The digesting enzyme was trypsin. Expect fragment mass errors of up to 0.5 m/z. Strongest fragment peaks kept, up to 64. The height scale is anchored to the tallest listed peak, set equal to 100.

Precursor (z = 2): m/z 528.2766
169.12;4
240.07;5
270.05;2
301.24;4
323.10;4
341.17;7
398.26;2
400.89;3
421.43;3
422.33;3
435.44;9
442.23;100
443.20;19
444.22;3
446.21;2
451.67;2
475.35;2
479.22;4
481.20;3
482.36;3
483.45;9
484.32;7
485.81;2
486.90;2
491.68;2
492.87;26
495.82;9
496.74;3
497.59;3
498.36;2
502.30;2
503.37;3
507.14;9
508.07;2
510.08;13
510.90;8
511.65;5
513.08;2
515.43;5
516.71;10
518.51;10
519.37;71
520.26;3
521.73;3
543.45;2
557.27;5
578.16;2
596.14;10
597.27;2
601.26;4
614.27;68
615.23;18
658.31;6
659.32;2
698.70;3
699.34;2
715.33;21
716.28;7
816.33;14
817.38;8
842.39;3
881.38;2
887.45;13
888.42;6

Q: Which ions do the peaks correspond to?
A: y4 (442.23), y5 (557.27), y6 (658.31), y7 (715.33), y8 (816.33), y9 (887.45), y10++ (492.87), b2 (169.12), b3 (240.07), b4 (341.17), b5 (398.26), b7 (614.27), b10 (881.38), y9-H2O++ (435.44), b4-H2O (323.10), b6-H2O (481.20), b7-H2O (596.14), prec-H2O++ (519.37), y4 isotope (443.20), b7-H2O isotope (597.27), b7 isotope (615.23), y6 isotope (659.32), y7 isotope (716.28), y8 isotope (817.38), y9 isotope (888.42)

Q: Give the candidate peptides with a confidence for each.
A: {"APATGTDPGLR": "almost certain, 99%"}

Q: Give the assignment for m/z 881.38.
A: The ion b10 accounts for m/z 881.38: the first 10 residues (APATGTDPGL), charge 1+.

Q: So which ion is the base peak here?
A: The peak at m/z 442.23 belongs to y4, i.e. the last 4 residues (PGLR), charge 1+.

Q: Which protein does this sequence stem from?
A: Non-specific serine/threonine protein kinase (CHLRE_02g088750v5, A0A2K3E138), residues 420 to 430.